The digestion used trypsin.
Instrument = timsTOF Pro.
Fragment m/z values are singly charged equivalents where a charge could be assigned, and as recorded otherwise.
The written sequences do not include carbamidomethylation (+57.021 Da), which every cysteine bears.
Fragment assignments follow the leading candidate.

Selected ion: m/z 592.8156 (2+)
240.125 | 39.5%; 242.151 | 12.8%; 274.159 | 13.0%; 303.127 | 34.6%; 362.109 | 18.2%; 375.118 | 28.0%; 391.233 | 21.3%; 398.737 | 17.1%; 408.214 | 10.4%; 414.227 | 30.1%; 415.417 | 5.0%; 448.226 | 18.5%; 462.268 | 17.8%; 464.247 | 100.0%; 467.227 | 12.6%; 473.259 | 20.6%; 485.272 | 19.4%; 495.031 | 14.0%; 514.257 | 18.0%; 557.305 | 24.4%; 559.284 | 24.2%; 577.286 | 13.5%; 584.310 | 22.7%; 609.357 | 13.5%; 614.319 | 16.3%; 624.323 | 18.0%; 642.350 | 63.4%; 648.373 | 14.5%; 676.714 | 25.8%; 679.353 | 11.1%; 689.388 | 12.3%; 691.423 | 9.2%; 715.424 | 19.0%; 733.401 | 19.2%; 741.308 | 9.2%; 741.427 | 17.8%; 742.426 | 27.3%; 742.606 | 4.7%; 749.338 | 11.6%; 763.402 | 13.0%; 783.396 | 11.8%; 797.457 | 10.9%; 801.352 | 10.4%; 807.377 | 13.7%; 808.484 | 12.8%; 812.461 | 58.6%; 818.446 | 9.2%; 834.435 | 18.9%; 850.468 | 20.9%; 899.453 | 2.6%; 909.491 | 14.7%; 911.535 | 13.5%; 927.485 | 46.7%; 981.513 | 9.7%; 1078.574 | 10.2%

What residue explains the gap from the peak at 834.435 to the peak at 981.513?
The gap comes to 147.078. The residue that fits is phenylalanine (F), residue mass 147.068.

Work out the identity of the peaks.
ion	m/z
y4	514.257
y5 +K	642.350
y6 +V	741.427
y7 +A	812.461
y8 +D	927.485
y8(2+)	464.247
y10(2+) +SV	557.305
b8	834.435
b9 +F	981.513
y8-H2O	909.491
p-NH3(2+)	584.310
internal-VKY	391.233
internal-AVKY	462.268

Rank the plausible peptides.
1) ASVDAVKYFGK (99%)

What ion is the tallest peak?
At m/z 464.247 the ion is y8(2+), which denotes the last 8 residues (DAVKYFGK), charge 2+.

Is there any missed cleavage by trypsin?
The sequence shows 1: after K7.

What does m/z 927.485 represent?
The peak at m/z 927.485 comes from y8, that is, the last 8 residues (DAVKYFGK), charge 1+.

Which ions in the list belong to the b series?
b8 and b9.